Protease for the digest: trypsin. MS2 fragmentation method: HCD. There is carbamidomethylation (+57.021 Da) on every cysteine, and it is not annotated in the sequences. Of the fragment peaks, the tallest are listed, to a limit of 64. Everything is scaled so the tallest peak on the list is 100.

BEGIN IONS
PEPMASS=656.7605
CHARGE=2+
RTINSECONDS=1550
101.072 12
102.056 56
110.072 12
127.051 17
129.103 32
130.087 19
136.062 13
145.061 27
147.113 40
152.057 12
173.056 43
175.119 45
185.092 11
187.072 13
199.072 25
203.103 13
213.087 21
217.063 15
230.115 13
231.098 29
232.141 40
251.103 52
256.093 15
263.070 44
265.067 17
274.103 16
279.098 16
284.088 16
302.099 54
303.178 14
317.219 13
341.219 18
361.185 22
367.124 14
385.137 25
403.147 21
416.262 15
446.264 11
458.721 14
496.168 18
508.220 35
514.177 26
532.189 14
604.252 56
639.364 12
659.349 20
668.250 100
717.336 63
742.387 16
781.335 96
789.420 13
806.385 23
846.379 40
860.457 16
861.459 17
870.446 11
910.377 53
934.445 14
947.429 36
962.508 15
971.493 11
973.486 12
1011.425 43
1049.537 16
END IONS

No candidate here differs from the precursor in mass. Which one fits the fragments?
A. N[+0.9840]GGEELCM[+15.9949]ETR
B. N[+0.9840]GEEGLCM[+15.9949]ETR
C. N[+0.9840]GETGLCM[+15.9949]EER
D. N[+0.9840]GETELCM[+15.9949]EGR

D

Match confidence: near certain, 99%
Annotation: 102.056 imm. E; 145.061 a2; 173.056 b2; 175.119 y1; 187.072 internal GE; 203.103 internal ET-CO; 213.087 internal ET-H2O; 231.098 internal ET; 232.141 y2; 274.103 a3; 284.088 b3-H2O; 302.099 b3; 361.185 y3; 385.137 b4-H2O; 403.147 b4; 508.220 y4; 514.177 b5-H2O; 532.189 b5; 604.252 y5-CH4SO; 668.250 y5; 717.336 y6-CH4SO; 781.335 y6; 846.379 y7-CH4SO; 910.377 y7; 947.429 y8-CH4SO; 1011.425 y8